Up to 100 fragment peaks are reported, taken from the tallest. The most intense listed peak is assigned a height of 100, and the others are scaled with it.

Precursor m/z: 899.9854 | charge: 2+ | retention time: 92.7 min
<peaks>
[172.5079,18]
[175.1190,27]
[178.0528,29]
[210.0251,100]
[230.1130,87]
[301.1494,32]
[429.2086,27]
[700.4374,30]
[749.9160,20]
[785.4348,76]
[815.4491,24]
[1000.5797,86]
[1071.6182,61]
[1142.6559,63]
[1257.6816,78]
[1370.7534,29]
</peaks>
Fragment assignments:
- 175.1190: y1+
- 230.1130: b2+
- 301.1494: b3+
- 429.2086: b4+
- 700.4374: y6+
- 749.9160: y14++
- 785.4348: y15++
- 1000.5797: y9+
- 1071.6182: y10+
- 1142.6559: y11+
- 1257.6816: y12+
- 1370.7534: y13+
Peptide: TQAQLDAAGKDIAVLER
Certainty: almost certain
Formula: C76H131N23O27; Monoisotopic mass: 1797.9585 Da; Precursor error: -1.2 ppm; Share of listed intensity explained: 78%; Source protein: D-amino acid dehydrogenase 1 (dadA1, Q9HTQ0); Protein's organism: Pseudomonas aeruginosa; Measured neutral mass: 1797.956 Da

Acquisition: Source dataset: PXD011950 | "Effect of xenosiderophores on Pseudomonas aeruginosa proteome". In terms of species, the sample is from Pseudomonas aeruginosa PAO1. Protein cleavage by trypsin. Spectra were acquired on Q Exactive.